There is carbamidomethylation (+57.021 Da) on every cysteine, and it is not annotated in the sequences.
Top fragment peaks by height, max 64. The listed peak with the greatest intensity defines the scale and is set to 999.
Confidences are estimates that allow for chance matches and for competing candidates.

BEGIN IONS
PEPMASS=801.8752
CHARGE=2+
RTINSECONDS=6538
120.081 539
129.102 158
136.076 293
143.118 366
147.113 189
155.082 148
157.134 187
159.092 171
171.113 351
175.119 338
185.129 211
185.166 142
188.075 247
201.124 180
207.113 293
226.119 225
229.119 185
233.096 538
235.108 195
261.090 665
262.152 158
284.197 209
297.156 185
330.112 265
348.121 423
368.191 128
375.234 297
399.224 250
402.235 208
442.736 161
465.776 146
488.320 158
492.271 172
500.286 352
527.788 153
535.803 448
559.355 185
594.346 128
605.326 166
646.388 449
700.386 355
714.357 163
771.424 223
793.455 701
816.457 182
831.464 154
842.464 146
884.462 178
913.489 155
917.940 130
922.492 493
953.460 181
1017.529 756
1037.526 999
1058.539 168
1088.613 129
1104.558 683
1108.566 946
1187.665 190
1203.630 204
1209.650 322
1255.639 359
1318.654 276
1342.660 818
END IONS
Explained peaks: 175.12 = y1 +R, 262.15 = y2 +S, 375.23 = y3 +L, 488.32 = y4 +I, 559.36 = y5 +A, 646.39 = y6 +S, 793.46 = y7 +F, 922.49 = y8 +E, 1037.53 = y9 +D, 1108.57 = y10 +A, 1255.64 = y11 +F, 1342.66 = y12 +S, 261.09 = b2 +ME, 348.12 = b3 +S, 330.11 = b3-H2O, 233.10 = a2, 157.13 = int(AI-CO), 185.13 = int(AI), 201.12 = int(LS), 207.11 = int(SF-CO), 235.11 = int(SF), 120.08 = F immonium
Assignment: MESFADEFSAILSR - 0.99
Modifications: none
Precursor neutral mass: 1601.736 Da

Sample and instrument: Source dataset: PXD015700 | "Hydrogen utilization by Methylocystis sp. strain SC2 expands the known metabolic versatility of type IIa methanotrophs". The sample under study is from Methylocystis hydrogenophila. Sample conditions: strain: SC2; material: cells. The peptides result from digestion with trypsin. Measured on Q Exactive.